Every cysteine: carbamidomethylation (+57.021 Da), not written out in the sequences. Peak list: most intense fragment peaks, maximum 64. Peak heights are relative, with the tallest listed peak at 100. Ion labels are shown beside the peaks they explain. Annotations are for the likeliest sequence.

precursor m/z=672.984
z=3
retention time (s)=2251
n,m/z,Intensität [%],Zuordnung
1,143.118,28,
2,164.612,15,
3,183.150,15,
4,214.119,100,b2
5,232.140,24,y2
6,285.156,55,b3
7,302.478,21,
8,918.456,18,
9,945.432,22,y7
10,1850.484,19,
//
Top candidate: VNAVGICGSDVHYFHEGR [toss-up]
Neutral mass: 2015.930 Da

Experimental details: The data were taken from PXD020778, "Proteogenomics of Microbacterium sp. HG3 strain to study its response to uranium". Source species: Microbacterium sp. Recorded for this sample: strain: HG3. The peptides result from digestion with trypsin. MS instrument: Q Exactive HF.